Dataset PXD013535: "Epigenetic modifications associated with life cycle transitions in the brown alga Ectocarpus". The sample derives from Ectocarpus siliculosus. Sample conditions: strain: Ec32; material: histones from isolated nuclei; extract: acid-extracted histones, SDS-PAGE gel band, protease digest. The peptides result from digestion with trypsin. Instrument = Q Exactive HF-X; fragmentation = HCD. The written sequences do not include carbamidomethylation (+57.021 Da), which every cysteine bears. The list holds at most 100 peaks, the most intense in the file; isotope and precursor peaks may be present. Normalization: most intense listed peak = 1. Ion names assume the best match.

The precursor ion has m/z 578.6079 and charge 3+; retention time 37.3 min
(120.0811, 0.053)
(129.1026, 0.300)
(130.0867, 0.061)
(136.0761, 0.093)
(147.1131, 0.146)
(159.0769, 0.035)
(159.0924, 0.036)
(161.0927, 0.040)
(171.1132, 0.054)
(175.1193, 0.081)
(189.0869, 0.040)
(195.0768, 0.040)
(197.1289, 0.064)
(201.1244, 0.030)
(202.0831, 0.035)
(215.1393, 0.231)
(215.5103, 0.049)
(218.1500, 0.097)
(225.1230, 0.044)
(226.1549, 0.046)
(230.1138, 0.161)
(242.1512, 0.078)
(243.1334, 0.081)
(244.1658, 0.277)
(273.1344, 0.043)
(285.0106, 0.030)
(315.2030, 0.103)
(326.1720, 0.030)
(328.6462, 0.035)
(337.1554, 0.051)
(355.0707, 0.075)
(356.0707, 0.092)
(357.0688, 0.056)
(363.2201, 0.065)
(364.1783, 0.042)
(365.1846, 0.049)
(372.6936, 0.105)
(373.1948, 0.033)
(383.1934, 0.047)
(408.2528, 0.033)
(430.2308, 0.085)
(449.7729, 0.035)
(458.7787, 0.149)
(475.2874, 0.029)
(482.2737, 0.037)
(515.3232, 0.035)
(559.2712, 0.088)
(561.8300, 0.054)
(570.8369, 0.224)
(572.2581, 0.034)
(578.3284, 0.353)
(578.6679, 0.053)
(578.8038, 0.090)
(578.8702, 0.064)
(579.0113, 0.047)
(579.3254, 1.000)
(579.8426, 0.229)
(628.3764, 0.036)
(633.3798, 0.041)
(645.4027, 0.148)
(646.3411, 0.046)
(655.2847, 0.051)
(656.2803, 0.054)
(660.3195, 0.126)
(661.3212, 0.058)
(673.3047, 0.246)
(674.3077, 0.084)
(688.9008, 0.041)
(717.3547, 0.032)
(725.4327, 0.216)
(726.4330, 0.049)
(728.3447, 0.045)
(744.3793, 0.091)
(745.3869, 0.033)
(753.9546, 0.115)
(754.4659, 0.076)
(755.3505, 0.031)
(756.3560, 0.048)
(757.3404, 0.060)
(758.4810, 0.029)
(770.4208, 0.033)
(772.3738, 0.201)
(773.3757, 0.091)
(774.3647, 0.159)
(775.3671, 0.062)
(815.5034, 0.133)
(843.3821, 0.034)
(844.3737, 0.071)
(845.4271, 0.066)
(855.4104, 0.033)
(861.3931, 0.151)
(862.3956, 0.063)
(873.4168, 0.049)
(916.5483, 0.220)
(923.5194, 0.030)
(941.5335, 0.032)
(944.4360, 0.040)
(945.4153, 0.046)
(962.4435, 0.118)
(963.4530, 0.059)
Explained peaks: 129.1026: y1-18 | 244.1658: y2 | 673.3047: b5 | 772.3738: b6 | 774.3647: y7 | 861.3931: y8 | 147.1131: y1 | 660.3195: y6 | 962.4435: y9 | 315.2030: y3 | 744.3793: a6 | 773.3757: b6 isotope | 559.2712: y5 | 430.2308: y4 | 674.3077: b5 isotope | 844.3737: y8-17 | 845.4271: a7 | 862.3956: y8 isotope | 775.3671: y7 isotope | 130.0867: y1-17 | 757.3404: y7-17 | 963.4530: y9 isotope | 661.3212: y6 isotope | 656.2803: b5-17 | 337.1554: b5^2 | 873.4168: b7 | 756.3560: y7-18 | 226.1549: y2-18 | 945.4153: y9-17 | 273.1344: a2 | 944.4360: y9-18 | 159.0924: imm W | 328.6462: b5-17^2 | 843.3821: y8-18 | 572.2581: b4 | 745.3869: a6 isotope | 855.4104: b7-18 | 717.3547: y13^2 | 755.3505: b6-17
ID: NWRDTVTSNTEDAPK (99%)
Modified residues: none
Molecular formula: C72H112N22O28
Precursor error: +0.1 ppm
Explained intensity: 37%
Cleavages seen: 12 of 14
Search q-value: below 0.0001
Taxon: Ectocarpus siliculosus
Measured neutral mass: 1732.802 Da
Stretches of unproven order: N1-W2, R3-D4